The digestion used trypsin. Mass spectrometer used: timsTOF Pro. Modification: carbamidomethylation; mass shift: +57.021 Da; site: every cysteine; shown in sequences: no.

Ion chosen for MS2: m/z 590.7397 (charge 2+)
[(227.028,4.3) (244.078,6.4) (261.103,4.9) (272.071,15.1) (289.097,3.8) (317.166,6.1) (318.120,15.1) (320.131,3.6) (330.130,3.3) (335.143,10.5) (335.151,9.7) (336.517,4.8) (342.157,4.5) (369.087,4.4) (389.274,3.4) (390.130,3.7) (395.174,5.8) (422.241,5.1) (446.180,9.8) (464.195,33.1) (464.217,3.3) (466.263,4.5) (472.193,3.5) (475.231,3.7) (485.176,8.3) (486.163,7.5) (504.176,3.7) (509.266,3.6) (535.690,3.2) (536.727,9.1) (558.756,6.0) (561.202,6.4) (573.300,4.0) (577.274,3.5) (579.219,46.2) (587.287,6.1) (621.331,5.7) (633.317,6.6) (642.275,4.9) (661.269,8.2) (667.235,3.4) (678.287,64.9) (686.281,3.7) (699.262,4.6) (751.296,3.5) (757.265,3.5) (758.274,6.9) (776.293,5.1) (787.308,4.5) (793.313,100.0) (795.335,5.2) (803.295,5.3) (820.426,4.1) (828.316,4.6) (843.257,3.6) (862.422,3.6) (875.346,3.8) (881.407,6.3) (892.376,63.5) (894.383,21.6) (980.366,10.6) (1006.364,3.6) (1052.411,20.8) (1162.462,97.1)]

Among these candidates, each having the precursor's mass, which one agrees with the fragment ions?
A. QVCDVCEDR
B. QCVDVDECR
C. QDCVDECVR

Candidate B. Series b and y, matched ions: 5 for A, 9 for B and 3 for C.

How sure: 99%
Assignments:
793.313 → y6
678.287 → y5
892.376 → y7
579.219 → y4
464.195 → y3
1052.411 → y8
272.071 → b2-NH3
318.120 → y2-NH3
446.180 → y3-H2O
335.151 → y2
485.176 → b4-H2O
661.269 → y5-NH3
486.163 → b4-NH3
561.202 → y4-H2O
776.293 → y6-NH3
261.103 → a2
828.316 → b7-H2O
289.097 → b2
875.346 → y7-NH3
504.176 → internal VDEC
1006.364 → b8
330.130 → internal DVD